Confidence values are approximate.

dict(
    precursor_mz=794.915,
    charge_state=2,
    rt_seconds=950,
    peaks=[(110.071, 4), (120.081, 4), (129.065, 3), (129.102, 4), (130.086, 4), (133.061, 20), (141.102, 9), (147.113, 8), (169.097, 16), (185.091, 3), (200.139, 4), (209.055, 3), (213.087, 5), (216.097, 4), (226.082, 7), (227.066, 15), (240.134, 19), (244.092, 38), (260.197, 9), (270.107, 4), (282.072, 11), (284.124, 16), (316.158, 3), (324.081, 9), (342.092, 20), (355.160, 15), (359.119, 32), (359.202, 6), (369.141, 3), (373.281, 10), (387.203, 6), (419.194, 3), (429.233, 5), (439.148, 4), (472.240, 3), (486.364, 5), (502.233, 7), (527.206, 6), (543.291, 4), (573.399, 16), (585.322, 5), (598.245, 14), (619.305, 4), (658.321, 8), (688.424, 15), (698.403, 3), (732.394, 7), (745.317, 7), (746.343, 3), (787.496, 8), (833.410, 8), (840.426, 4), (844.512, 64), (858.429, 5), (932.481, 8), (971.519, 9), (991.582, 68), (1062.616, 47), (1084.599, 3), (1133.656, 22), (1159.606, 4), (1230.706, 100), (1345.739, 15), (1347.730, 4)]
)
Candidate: DQDPAAFGVDSLLLK (0.99)
Mods: none
Formula: C71H113N17O24
Matched intensity: 81%
Backbone bonds with an ion: 13 of 14
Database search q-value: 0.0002
Interpreted peaks:
1230.706: y12
991.582: y9
844.512: y8
1062.616: y10
244.092: b2
359.119: b3
1133.656: y11
342.092: b3-NH3
240.134: internal PAA
284.124: internal DPA
573.399: y5
169.097: internal PA
1345.739: y13
688.424: y6
355.160: internal DPAA
227.066: b2-NH3
598.245: b6
373.281: y3
260.197: y2
141.102: internal PA-CO
147.113: y1
787.496: y7
745.317: b7
226.082: b2-H2O
387.203: internal PAAF
527.206: b5
213.087: internal DP
486.364: y4
429.233: internal DSLL
439.148: b4-NH3
129.102: y1-H2O
120.081: F immonium
130.086: y1-NH3
216.097: a2
543.291: internal PAAFGV
185.091: internal DP-CO
419.194: internal FGVD

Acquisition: Recorded for this sample: material: cells. Digestion: trypsin. Acquisition was done on Orbitrap Fusion Lumos.